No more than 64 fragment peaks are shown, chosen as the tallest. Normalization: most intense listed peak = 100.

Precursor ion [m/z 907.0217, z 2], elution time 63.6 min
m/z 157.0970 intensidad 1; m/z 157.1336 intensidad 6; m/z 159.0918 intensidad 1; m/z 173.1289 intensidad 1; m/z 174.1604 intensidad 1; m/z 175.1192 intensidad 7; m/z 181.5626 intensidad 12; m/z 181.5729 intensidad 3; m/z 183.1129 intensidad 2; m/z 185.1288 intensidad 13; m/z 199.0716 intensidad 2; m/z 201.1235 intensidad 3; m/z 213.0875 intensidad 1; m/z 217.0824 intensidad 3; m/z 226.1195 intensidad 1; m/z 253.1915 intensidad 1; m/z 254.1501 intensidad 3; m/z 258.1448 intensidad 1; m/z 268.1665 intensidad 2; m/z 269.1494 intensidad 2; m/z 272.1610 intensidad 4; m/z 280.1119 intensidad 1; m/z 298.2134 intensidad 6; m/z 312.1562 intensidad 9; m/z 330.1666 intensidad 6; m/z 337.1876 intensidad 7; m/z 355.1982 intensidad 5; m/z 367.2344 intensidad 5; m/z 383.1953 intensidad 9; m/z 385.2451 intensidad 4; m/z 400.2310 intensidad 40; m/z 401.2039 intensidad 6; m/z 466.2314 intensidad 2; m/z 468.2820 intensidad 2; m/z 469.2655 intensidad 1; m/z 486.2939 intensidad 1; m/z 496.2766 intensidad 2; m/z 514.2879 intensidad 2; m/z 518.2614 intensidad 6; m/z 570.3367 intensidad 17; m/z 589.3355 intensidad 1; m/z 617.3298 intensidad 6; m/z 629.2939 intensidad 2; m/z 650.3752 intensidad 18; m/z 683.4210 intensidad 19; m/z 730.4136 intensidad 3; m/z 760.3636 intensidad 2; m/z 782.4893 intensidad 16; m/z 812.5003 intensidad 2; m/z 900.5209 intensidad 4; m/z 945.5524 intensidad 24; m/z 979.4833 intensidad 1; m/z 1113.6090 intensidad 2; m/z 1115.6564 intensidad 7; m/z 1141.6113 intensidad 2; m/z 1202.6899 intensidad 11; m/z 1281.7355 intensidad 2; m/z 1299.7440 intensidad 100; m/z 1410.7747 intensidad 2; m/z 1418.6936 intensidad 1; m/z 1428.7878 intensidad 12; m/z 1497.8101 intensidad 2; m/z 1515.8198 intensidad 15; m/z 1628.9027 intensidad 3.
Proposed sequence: LALSEPSK[Acetyl]YVLK[Acetyl]PQR (0.90)
Modifications: acetylation on K8 and acetylation on K12 | Chemical formula: C83H137N21O24 | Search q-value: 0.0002 | Protein's organism: Saccharomyces cerevisiae | Residues whose order the peaks leave open: L1-A2, P13-Q14
Peaks accounted for: y(1) = 175.1192, y(3) = 400.2310, y(4) = 570.3367, y(5) = 683.4210, y(6) = 782.4893, y(7) = 945.5524, y(8) = 1115.6564, y(9) = 1202.6899, y(10) = 1299.7440, y(10)(2+) = 650.3752, y(11) = 1428.7878, y(12) = 1515.8198, y(13) = 1628.9027, b(2) = 185.1288, b(3) = 298.2134, b(4) = 385.2451, b(5) = 514.2879, y(10)-H2O = 1281.7355, y(11)-H2O = 1410.7747, y(12)-H2O = 1497.8101, b(4)-H2O = 367.2344, b(5)-H2O = 496.2766, a(2) = 157.1336, a(5) = 486.2939, LS-CO internal = 173.1289, LS-H2O internal = 183.1129, SE-H2O internal = 199.0716, LS internal = 201.1235, SE internal = 217.0824, PQ internal = 226.1195, ALS-H2O internal = 254.1501, SK[Acetyl] internal = 258.1448, K[Acetyl]P internal = 268.1665, ALS internal = 272.1610, LSE-H2O internal = 312.1562, LSE internal = 330.1666, PSK[Acetyl]-H2O internal = 337.1876, PSK[Acetyl] internal = 355.1982, ALSE internal = 401.2039, PSK[Acetyl]Y internal = 518.2614, PSK[Acetyl]YV internal = 617.3298, PSK[Acetyl]YVL internal = 730.4136

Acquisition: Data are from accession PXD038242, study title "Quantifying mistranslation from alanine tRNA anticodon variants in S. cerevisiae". The sample originates from Saccharomyces cerevisiae. Sample details: material: cells; medium: medium lacking leucine and uracil. Proteolysis: trypsin. Mass spectrometer Orbitrap Eclipse, fragmentation HCD.